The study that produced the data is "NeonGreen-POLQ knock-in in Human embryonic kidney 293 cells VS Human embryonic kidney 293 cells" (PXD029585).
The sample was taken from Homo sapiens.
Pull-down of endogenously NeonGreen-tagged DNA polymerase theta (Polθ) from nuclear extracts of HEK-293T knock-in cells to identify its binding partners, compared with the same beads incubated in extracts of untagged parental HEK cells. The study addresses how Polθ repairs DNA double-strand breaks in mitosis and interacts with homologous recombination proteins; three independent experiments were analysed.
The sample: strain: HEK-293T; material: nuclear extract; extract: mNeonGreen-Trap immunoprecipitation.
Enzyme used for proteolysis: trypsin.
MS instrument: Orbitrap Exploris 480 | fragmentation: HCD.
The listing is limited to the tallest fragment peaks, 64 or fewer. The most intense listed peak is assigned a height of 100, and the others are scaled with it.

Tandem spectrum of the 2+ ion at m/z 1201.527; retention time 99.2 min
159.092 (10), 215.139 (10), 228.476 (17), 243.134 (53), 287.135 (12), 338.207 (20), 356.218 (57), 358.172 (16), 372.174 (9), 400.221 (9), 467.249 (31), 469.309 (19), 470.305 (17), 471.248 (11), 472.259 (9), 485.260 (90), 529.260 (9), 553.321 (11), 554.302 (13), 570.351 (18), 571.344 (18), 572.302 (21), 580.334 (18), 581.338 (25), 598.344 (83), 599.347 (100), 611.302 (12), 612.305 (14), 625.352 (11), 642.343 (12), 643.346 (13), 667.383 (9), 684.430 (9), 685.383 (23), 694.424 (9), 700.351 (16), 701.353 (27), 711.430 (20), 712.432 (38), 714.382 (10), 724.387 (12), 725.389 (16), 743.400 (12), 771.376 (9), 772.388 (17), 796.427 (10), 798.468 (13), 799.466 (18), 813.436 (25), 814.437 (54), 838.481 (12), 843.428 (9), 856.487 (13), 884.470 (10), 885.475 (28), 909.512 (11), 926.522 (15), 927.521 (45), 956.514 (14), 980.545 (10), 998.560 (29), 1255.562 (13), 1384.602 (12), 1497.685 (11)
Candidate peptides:
* DDSWSSNLLESWEYEGSLER	60%
* something else	40%
Observed mass: 2401.039 Da
Fragment annotation: 1255.562 = y10, 1384.602 = y11, 1497.685 = y12, 287.135 = y2-NH3, 400.221 = y3-NH3, 159.092 = imm W